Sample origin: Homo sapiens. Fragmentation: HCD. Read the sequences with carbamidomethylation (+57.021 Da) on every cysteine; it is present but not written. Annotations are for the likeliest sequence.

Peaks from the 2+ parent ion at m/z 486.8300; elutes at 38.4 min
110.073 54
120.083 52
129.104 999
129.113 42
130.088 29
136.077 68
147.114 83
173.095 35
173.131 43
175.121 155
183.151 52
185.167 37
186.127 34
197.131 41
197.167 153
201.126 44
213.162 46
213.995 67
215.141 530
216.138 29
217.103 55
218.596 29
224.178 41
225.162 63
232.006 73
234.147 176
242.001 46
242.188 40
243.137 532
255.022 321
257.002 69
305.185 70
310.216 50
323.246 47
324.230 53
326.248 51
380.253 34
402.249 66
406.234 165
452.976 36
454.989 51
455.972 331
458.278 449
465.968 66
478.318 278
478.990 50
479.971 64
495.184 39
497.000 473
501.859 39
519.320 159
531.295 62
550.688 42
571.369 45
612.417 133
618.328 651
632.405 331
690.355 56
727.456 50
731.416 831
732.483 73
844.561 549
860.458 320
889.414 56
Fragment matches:
y1 +K	147.114
y2 +S	234.147
y3 +A	305.185
y4 +T	406.234
y5 +L	519.320
y6 +L	632.405
y8 +LV	844.561
b2 +KL	242.188
y1-H2O	129.104
y1-NH3	130.088
y2-H2O	216.138
b2-H2O	224.178
b2-NH3	225.162
b3-H2O	323.246
b3-NH3	324.230
p-NH3^2	478.318
internal LVL	326.248
Candidates, best first:
1. KLVLLTASK (confidence 99%)
Theoretical neutral mass: 971.6379 Da
Error: +7.7 ppm
Share of listed intensity explained: 32%
Bond coverage: 8 of 8
Protein match: FLYWCH family member 2 (FLYWCH2, Q96CP2)
Residues: 41-49
Protein's organism: Homo sapiens
Order taken from the database: none